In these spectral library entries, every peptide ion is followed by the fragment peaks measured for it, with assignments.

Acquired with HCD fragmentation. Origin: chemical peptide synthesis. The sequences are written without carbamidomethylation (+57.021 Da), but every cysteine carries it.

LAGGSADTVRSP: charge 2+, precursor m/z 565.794
101.070 10
102.054 16
110.071 68
116.070 11 y1
120.064 10
120.080 19
129.102 64
136.076 22
150.057 8
155.081 10
156.075 15
157.134 55 a2
159.076 8
171.075 10
179.048 10
185.091 9 y2-H2O
185.128 28 b2
189.085 12
199.181 43
203.102 10 y2
205.118 9
217.081 9
223.106 8
223.155 32
225.099 8
242.149 7 b3
251.149 12
255.107 9
256.091 11
263.138 9
288.204 31
316.107 33
355.196 9
359.203 15 y3
414.232 7
415.173 9
458.267 12 y4
464.721 7
559.320 50 y5
654.262 7
656.322 7
663.333 7
674.346 48 y6
701.343 9
744.356 13
745.384 31 y7
776.320 21
794.336 8
831.376 7
832.414 14 y8
841.365 20
849.398 11
854.443 8
867.388 9
881.351 27
888.481 9
889.418 22
890.435 7
905.351 23
928.456 13 y10-H2O
929.447 7
946.458 100 y10
993.539 10
1017.494 44 y11
Probability: 99%

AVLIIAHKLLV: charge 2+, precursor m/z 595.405
110.071 5 imm H
120.081 11
129.102 10
143.118 50 a2
171.113 65 b2
179.049 26
199.180 30 int. LI-CO
209.104 5 int. AH
227.139 10
227.175 24 int. LI
231.170 17 y2
239.175 14
243.134 6
266.161 12 int. HK
284.197 100 b3
292.132 9
322.187 6 int. IAH
337.198 9 int. AHK
356.181 8
369.287 11 a4
379.245 5 int. HKL
395.270 6
397.277 38 b4
397.770 5
435.272 4 int. IIAH
436.225 4
437.815 6
450.227 4
450.285 28 int. IAHK
451.814 7
453.810 13 y8++
466.327 7
468.317 4
472.349 14 y4
473.718 6
480.324 10 b9++
492.331 7 int. HKLL
492.771 6
510.354 29 y9++
522.869 13
536.868 6 b10++
539.264 9
545.356 6
563.366 49
576.259 8
609.408 22 y5
657.356 6
676.451 52
680.445 29 y6
704.350 6
734.367 14
775.520 6
786.396 8
789.535 26
793.529 38 y7
835.397 9
846.557 10 b8
899.452 11
902.618 12
906.613 20 y8
959.641 11 b9
964.436 12
1012.529 5
1019.698 13 y9
Probability: 99%

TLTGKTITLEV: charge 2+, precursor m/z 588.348
118.086 13 y1
129.103 3
130.050 4
147.077 15
166.053 6
183.113 4
187.144 100 a2
207.113 3
213.160 2
215.139 58 b2
229.118 45 y2-H2O
234.125 6
235.106 3
243.134 11 int. LE
247.129 15 y2
260.161 10
262.119 3
279.138 3
316.187 7 b3
344.182 4 int. TLE
360.213 5 y3
399.739 3 b8-H2O++
408.745 3 b8++
422.742 3
442.285 3
447.279 3
456.282 7 b9-H2O++
464.261 3
465.286 4 b9++
501.303 7 b5
506.807 5
511.798 4
515.812 3
520.803 19 b10-H2O++
529.808 6 b10++
578.808 2
579.345 13 p-H2O++
584.339 3 b6-H2O
602.352 6 b6
614.388 4
654.385 3
697.425 9 b7-H2O
715.436 20 b7
743.431 5
798.474 10 b8-H2O
800.452 3
802.415 3
816.484 19 b8
826.470 6
844.478 28
860.511 9 y8
897.553 3
911.557 12 b9-H2O
913.535 4
915.496 9
929.568 23 b9
943.546 6 y9-H2O
945.524 3
961.557 55 y9
963.520 2
1010.635 5
1028.575 5
1040.601 5 b10-H2O
1058.610 12 b10
Probability: 99%